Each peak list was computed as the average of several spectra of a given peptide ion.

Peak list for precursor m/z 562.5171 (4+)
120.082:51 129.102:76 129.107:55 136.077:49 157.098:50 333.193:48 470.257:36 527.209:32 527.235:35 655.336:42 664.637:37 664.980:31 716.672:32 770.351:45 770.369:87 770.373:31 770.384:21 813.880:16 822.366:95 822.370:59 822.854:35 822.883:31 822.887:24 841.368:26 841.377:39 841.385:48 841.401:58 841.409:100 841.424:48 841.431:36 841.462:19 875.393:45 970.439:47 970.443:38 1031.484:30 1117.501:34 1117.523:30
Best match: VGVYGKPANEDFEADNAHWK [99%]
Modified residues: none | Molecular formula: C101H143N27O32 | Explained intensity: 49% | Backbone bonds with an ion: 11 of 19 | Order not shown by the fragments: Y4-K6, P7-D11, N16-A17, W19-K20
Assignments: immonium F (120.082) | a_2 (129.102) | immonium Y (136.077) | b_2 (157.098) | y_2 (333.193) | y_3 (470.257) | int PANED (527.209) | y_5 (655.336) | y_17+++ (664.637) | y_17+++ 13C (664.980) | y_19+++ (716.672) | y_6 (770.351) | y_14++ (822.366) | y_14++ 13C (822.854) | y_7 (841.401) | y_8 (970.439) | y_9 (1117.501)

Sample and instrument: Biological source: Zea mays. Fragmentation = CID.